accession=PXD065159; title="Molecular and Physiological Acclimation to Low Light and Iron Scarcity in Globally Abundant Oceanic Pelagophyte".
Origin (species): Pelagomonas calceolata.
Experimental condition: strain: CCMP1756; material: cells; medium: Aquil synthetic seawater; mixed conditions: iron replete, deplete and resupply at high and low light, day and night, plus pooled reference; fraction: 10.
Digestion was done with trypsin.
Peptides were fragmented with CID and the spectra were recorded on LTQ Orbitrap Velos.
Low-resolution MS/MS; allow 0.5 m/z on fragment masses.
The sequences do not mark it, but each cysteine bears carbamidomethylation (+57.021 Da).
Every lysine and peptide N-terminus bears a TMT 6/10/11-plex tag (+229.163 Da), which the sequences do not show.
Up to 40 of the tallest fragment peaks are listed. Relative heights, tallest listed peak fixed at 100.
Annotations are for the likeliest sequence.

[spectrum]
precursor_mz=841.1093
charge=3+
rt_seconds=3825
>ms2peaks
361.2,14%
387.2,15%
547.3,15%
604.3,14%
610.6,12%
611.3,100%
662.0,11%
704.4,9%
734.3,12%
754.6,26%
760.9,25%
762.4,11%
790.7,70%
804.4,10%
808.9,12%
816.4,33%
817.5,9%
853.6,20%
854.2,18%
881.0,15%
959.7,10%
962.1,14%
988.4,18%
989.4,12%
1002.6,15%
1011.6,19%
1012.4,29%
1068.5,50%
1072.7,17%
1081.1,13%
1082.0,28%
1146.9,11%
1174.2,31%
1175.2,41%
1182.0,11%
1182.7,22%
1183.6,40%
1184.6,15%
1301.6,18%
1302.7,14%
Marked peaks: [(361.2, "b1"), (387.2, "y3"), (547.3, "b2"), (604.3, "b3"), (611.3, "y8(2+)"), (704.4, "y10(2+)"), (760.9, "y11(2+)"), (762.4, "y6"), (816.4, "b5"), (817.5, "b5+i"), (853.6, "y13(2+)"), (959.7, "y15(2+)"), (962.1, "b13(2+)"), (988.4, "y16(2+)"), (1002.6, "b14-18(2+) or b7"), (1011.6, "b14(2+)"), (1068.5, "b15(2+)"), (1081.1, "y17(2+)"), (1174.2, "b17(2+)"), (1301.6, "b10"), (1302.7, "b10+i")]
Best hit: MWGPDGELADTKYVIPDR
Estimated confidence: confident
Runners-up: none found
Modified residues: only the fixed ones; Formula: C108[13C]8H179N25[15N]2O33S; Calculated mass: 2520.3088 Da; Matched intensity: 53%; Neutral mass: 2520.306 Da; Order not shown by the fragments: P4-D5, G6-E7, A9-D10, T11-K12, P16-D17